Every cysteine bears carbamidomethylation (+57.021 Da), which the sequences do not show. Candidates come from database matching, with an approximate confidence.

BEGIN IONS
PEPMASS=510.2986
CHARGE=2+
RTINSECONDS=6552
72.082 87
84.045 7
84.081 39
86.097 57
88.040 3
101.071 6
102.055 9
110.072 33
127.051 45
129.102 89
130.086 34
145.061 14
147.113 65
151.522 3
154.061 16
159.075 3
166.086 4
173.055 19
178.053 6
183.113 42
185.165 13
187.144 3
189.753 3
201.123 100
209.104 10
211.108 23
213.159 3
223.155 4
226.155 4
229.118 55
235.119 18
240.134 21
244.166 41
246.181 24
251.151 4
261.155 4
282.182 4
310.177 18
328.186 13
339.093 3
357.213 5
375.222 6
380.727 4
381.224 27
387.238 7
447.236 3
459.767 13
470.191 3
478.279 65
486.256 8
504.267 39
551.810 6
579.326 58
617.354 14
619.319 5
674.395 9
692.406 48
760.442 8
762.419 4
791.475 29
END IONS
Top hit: EVVLTPHPK 0.99
Mods: none | Theoretical neutral mass: 1018.5811 Da | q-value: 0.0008 | Species: Helicobacter pylori | Measured neutral mass: 1018.583 Da | Residues the ladder does not order: E1-V2
Fragment assignments:
- 147.113: y1
- 244.166: y2
- 381.224: y3
- 478.279: y4
- 579.326: y5
- 692.406: y6
- 791.475: y7
- 229.118: b2
- 328.186: b3
- 129.102: y1-18
- 130.086: y1-17
- 226.155: y2-18
- 674.395: y6-18
- 387.238: y7-18^2+
- 211.108: b2-18
- 310.177: b3-18
- 102.055: a1
- 201.123: a2
- 185.165: internal-VL-28
- 213.159: internal-VL
- 235.119: internal-PH
- 72.082: imm. V
- 84.045: imm. E-18
- 84.081: imm. K-17
- 86.097: imm. L/I
- 110.072: imm. H

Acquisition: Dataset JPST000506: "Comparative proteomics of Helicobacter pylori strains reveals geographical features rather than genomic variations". Recorded for this sample: organism: Helicobacter pylori. Protease: trypsin.